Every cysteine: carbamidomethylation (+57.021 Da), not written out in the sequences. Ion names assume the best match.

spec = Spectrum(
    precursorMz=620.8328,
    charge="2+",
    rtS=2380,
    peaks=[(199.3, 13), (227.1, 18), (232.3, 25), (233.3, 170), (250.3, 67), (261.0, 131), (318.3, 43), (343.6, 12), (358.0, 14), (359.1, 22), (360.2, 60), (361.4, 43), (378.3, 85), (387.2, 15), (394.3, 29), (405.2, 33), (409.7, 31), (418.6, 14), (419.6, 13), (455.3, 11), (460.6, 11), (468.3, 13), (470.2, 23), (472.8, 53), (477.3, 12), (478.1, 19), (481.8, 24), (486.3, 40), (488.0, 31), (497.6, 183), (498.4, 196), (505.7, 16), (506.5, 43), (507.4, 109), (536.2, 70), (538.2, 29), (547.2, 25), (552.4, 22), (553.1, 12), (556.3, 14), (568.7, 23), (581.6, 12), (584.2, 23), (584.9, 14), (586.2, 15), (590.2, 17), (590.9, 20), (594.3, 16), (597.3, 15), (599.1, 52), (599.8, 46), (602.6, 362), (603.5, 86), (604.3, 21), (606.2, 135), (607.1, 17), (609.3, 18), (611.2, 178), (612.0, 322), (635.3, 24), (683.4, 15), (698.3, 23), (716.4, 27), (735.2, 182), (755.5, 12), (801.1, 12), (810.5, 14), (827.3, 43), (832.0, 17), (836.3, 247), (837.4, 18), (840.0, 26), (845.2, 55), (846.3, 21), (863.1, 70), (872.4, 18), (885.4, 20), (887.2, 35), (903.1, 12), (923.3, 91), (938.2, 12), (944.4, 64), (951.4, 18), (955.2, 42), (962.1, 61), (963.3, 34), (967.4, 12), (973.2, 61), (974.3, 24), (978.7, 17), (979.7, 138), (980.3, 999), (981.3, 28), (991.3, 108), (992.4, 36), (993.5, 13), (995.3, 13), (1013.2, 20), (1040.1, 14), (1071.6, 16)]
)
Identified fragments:
980.3: y(9)
612.0: p-H2O^2
836.3: y(7)
735.2: y(6)
606.2: y(5)
261.0: b(2)
991.3: b(9)
923.3: y(8)
845.2: b(8)-H2O
992.4: b(9) 13C
405.2: b(4)
488.0: b(5)-H2O
981.3: y(9) 13C
547.2: y(10)^2
635.3: b(6)
846.3: b(8)-H2O 13C
837.4: y(7) 13C
607.1: y(5) 13C
First choice: FLGSTEVEQPK[+6.0201]
Conf.: high
Also possible: none
Modifications: a heavy SILAC label on K11 | Chemical formula: C49[13C]6H87N13O19 | Monoisotopic mass: 1239.6442 Da | Share of listed intensity explained: 42% | Cleavages seen: 7 of 10 | Source protein: PTB domain-containing engulfment adapter protein 1 (Gulp1, Q8K2A1)

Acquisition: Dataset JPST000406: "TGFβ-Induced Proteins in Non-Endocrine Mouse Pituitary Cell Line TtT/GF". The sample was obtained from Mus musculus. The sample: strain: TtT/GF; material: cultured cells; silac mix: vehicle (light) and SB431542 TGFβ receptor I inhibitor (heavy); fraction: fraction 3. Digested with trypsin. Data acquired on LTQ Orbitrap. Fragment masses are of low resolution, good to about 0.5 m/z.